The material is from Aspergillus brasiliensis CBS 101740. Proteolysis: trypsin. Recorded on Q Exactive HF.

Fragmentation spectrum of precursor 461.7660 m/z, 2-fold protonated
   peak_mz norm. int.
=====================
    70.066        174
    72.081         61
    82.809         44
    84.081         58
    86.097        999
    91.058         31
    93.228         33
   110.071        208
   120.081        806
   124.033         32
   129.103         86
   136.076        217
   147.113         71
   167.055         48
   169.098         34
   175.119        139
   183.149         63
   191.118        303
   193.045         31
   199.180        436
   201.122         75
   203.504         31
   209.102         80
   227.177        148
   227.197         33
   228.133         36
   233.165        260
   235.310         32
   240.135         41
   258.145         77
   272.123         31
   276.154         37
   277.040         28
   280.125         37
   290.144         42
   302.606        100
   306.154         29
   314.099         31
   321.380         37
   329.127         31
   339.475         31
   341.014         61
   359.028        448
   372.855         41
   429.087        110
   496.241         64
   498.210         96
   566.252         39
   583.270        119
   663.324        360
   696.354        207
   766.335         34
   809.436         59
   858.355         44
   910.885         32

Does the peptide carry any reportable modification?
No, nothing to report.

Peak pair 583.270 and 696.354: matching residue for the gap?
The separation is 113.084, consistent with leucine or isoleucine (L/I) at residue mass 113.084.

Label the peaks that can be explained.
147.113 y1 +K, 276.154 y2 +E, 496.241 y4 +GY, 583.270 y5 +S, 696.354 y6 +L, 809.436 y7 +L, 227.177 b2 +IL, 129.103 y1-H2O, 258.145 y2-H2O, 199.180 a2, 84.081 imm K-NH3, 86.097 imm L/I, 136.076 imm Y

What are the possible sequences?
ILLSGYEK (confident)

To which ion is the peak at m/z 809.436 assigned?
m/z 809.436 is labelled y7, which refers to the last 7 residues (LLSGYEK), charge 1+.

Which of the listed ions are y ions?
y1, y2, y4, y5, y6 and y7.

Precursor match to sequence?
We calculate m/z 461.7658, so the error is +0.3 ppm.

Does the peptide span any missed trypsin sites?
Zero missed sites.